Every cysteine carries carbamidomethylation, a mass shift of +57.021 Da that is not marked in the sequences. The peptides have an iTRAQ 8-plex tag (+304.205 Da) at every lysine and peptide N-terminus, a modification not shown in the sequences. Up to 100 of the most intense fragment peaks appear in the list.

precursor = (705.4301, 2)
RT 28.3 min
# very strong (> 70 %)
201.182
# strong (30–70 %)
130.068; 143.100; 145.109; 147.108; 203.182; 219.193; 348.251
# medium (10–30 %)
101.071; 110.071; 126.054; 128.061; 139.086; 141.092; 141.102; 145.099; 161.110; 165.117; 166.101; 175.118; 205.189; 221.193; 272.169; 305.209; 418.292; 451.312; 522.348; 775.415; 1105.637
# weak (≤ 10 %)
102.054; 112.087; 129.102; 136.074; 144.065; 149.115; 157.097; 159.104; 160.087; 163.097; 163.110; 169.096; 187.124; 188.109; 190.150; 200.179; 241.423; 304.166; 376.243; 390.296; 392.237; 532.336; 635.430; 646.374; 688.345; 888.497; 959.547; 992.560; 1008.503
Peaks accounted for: 451.312 is y1 +K | 522.348 is y2 +A | 635.430 is y3 +I | 992.560 is y6 +NNE | 418.292 is b1 +I | 532.336 is b2 +N | 646.374 is b3 +N | 775.415 is b4 +E | 888.497 is b5 +I | 390.296 is a1 | 102.054 is Imm-E | 305.209 is whole tag
Interpretation: INNEIAK
Conf.: 0.90
Chemical formula: C48[13C]14H108N16[15N]2O18; Mass error: -3.0 ppm; Matched intensity: 15%; Backbone bonds with an ion: 6 of 6; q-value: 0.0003; Source protein: Accessory gland-specific peptide 26Aa (Acp26Aa, P10333); Measured neutral mass: 1408.846 Da; Residues whose order the peaks leave open: none

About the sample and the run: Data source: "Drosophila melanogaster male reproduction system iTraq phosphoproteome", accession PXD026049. Taxonomy: Drosophila melanogaster. Recorded for this sample: material: male reproductive system (testis, accessory gland, ejaculatory duct, ejaculatory bulb); extract: TiO2 phosphopeptide enrichment; mixed conditions: Wolbachia wMel-infected and uninfected males, 3 replicates each. Protein cleavage by trypsin. Precursors were fragmented using HCD; instrument: Q Exactive HF.